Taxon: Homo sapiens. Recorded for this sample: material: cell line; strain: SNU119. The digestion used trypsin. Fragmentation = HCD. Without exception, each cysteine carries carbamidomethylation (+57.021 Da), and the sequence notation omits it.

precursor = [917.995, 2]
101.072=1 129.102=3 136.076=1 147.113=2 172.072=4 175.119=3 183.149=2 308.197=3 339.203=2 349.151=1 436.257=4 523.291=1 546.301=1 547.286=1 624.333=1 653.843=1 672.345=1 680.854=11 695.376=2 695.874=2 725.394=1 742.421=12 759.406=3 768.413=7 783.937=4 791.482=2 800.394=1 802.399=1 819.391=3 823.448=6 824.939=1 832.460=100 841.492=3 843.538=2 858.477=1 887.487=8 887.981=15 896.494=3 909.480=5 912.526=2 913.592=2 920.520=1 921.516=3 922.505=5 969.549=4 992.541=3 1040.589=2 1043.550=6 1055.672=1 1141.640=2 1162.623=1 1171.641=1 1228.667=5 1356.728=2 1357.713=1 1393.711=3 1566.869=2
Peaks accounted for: 832.460 -> y16 2+, 742.421 -> y6, 909.480 -> parent-NH3 2+, 1228.667 -> y12, 969.549 -> y9, 783.937 -> y15 2+, 436.257 -> int PPIQ, 172.072 -> b1, 129.102 -> y1-H2O, 308.197 -> int PPI, 841.492 -> y7, 1566.869 -> y15, 1040.589 -> y10, 1356.728 -> y13, 1141.640 -> y11, 339.203 -> int PIQ, 912.526 -> y8, 147.113 -> y1, 624.333 -> int PPIQST, 523.291 -> int PPIQS, 349.151 -> b3-NH3, 546.301 -> y4, 101.072 -> Q immonium, 725.394 -> y6-NH3
Candidate sequences:
1. (+43.01)-QPPIQSTAGAVPVRNEK (99%)
Elemental formula: C78H131N25O26
Theoretical neutral mass: 1833.9697 Da
Share of listed intensity explained: 61%
Bond coverage: 12 of 16
Protein's organism: Homo sapiens
Observed mass: 1833.975 Da
Stretches of unproven order: P3-I4, P12-V13, R14-E16